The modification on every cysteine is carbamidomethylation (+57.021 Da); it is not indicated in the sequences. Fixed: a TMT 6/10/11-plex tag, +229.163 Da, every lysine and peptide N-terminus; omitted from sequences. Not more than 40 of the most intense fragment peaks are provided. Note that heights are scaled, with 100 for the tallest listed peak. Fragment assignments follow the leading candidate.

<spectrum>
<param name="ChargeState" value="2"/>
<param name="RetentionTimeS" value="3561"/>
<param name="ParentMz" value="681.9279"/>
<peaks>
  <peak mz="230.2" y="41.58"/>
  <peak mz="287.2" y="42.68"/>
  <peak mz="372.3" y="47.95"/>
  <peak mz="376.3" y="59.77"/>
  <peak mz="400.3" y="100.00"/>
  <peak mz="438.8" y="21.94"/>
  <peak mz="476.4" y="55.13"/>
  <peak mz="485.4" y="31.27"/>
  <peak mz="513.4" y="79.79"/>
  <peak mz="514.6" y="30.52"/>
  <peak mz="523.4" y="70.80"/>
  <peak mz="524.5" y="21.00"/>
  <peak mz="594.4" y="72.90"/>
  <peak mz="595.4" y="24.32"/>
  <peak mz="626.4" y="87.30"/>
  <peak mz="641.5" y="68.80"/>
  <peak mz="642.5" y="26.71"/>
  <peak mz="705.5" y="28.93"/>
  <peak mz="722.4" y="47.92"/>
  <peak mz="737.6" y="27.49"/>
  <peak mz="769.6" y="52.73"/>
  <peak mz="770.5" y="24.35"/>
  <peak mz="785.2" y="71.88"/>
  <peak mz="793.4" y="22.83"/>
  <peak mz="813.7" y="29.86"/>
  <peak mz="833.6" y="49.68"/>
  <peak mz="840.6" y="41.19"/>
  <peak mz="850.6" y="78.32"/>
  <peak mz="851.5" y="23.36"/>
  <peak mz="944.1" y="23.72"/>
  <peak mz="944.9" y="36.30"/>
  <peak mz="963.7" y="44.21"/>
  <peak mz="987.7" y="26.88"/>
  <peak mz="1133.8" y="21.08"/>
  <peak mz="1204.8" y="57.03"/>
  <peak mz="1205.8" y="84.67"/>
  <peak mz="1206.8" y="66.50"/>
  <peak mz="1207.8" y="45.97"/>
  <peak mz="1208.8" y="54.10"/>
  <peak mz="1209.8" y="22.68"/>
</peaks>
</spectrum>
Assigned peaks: 287.2 (b1), 372.3 (a2), 376.3 (y1), 400.3 (b2), 485.4 (a3), 513.4 (b3), 514.6 (b3+i), 523.4 (y2), 524.5 (y2+i), 594.4 (y3), 595.4 (y3+i), 641.5 (b4), 642.5 (b4+i), 705.5 (y4-NH3), 722.4 (y4), 769.6 (b5), 770.5 (b5+i), 840.6 (b6), 850.6 (y5), 851.5 (y5+i), 963.7 (y6), 987.7 (b7)
Ranked matches:
#1 GLIQQAFK (0.99)
Mods: only the fixed ones
Chemical formula: C58[13C]8H109N13[15N]2O15
Bond coverage: 7 of 7
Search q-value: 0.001
Protein match: W2 domain-containing protein (PECAL_6P11520, A0A8J2T1S9)
Residues: 405-412
Measured neutral mass: 1361.841 Da

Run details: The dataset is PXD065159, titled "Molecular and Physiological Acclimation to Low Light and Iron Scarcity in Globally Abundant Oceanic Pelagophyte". Sample: Pelagomonas calceolata. Sample details: strain: CCMP1756; material: cells; medium: Aquil synthetic seawater; mixed conditions: iron replete, deplete and resupply at high and low light, day and night, plus pooled reference; fraction: 10. Proteins were subjected to digestion with trypsin. Instrument and fragmentation method: LTQ Orbitrap Velos, CID. Low-resolution MS/MS; allow 0.5 m/z on fragment masses.